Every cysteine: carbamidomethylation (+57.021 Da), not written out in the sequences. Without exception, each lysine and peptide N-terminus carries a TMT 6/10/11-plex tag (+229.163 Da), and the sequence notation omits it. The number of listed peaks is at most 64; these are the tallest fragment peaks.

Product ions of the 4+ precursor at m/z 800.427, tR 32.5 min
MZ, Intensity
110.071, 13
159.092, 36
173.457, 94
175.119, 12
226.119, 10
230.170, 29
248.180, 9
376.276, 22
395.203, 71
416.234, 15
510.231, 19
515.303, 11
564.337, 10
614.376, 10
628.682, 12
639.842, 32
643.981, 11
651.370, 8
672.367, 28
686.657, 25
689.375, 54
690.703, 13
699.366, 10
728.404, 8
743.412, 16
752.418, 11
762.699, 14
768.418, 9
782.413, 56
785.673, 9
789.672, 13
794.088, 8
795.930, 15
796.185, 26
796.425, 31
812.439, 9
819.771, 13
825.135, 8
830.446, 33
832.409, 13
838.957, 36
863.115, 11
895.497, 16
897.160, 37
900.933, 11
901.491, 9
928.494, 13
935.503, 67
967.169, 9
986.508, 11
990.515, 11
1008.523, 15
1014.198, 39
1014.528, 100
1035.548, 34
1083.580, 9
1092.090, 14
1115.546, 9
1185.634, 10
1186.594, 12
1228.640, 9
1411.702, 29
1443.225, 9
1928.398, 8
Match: ADVVESWIGEKENSLKTDDYGR (0.99)
PTMs: only the fixed ones
Chemical formula: C132[13C]12H227N32[15N]3O46
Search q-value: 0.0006
Protein: Spectrin alpha chain, non-erythrocytic 1 (SPTAN1, Q13813)
Organism: Homo sapiens
Peak identities: imm(W) at 159.092; y1 at 175.119; cleaved tag at 230.170; y3 at 395.203; b2 at 416.234; y4 at 510.231; b3 at 515.303; b4 at 614.376; y12^3 at 628.682; y14^3 at 690.703; y10^2 at 699.366; b5 at 743.412; precursor-H2O^4 at 795.930; precursor-H2O^4 iso1 at 796.185; b6-H2O at 812.439; b16^3 at 825.135; b6 at 830.446; b18^3 at 897.160; b12^2 at 901.491; y20^3 at 928.494; b19^3 at 935.503; y14^2 at 1035.548; y15^2 at 1092.090; y17^2 at 1228.640

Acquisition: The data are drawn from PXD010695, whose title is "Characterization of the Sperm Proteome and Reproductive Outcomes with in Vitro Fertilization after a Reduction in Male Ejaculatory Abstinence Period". The material is from Homo sapiens. Conditions of this sample: material: sperm from semen; clinical group: normal. Proteolysis: trypsin. Spectra from Orbitrap Fusion, fragmentation method HCD.